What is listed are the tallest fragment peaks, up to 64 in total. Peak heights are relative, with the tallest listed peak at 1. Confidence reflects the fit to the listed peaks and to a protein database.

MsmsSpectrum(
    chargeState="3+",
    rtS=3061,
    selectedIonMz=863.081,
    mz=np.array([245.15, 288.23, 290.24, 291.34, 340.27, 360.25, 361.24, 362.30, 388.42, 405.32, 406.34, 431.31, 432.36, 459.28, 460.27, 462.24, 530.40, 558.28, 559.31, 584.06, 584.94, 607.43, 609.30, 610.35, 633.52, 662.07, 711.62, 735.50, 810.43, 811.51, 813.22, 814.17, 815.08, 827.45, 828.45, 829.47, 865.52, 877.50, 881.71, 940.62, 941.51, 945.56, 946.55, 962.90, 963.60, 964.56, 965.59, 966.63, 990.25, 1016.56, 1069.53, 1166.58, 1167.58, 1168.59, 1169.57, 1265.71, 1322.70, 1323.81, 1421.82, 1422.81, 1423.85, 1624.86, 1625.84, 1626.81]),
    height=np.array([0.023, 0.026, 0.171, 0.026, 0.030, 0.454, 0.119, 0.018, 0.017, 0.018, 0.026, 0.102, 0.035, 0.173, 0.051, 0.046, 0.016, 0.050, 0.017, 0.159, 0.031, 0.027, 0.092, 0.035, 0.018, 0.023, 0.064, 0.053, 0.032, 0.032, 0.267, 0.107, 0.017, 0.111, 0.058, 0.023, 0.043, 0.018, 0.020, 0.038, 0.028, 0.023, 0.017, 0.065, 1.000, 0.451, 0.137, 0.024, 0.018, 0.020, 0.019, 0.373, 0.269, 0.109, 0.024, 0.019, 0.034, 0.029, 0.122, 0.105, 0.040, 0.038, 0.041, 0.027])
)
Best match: (itraq8)-TSNQEVPFDVPELW(diox)FGDDR (confidence 0.90)
PTMs: an iTRAQ 8-plex tag on the N-terminus and dioxidation on W14
Molecular formula: C108[13C]7H167N28[15N]O39
Calculated monoisotopic mass: 2586.2181 Da
Cleavages seen: 13 of 18
Protein: Leucine-rich PPR motif-containing protein, mitochondrial (Lrpprc, Q5SGE0)
Protein positions: 1001-1019
Neutral mass: 2586.221 Da
Order not shown by the fragments: S2-N3, E5-V6, P7-D9, D18-R19
Interpreted peaks: 290.24 = y2 +DR; 405.32 = y3 +D; 462.24 = y4 +G; 609.30 = y5 +F; 827.45 = y6 +W(diox); 940.62 = y7 +L; 1069.53 = y8 +E; 1166.58 = y9 +P; 584.06 = y9++; 1265.71 = y10 +V; 1624.86 = y13 +PFD; 813.22 = y13++; 406.34 = b1 +(itraq8)-T; 607.43 = b3 +SN; 735.50 = b4 +Q; 963.60 = b6 +EV; 1322.70 = b9 +PFD; 662.07 = b9++; 1421.82 = b10 +V; 711.62 = b10++; 810.43 = y6-NH3; 945.56 = b6-H2O; 610.35 = y5 M+1; 828.45 = y6 M+1; 941.51 = y7 M+1; 964.56 = b6 M+1; 1167.58 = y9 M+1; 1323.81 = b9 M+1; 1422.81 = b10 M+1; 1625.84 = y13 M+1

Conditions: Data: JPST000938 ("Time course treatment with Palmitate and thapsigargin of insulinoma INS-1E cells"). Species sampled: Rattus rattus. Sample conditions: material: INS-1E insulinoma cells; strain: INS-1E. The digesting enzyme was trypsin. For these measurements the instrument was LTQ Orbitrap Velos and fragmentation was done by CID. Fragment masses are of low resolution, good to about 0.5 m/z.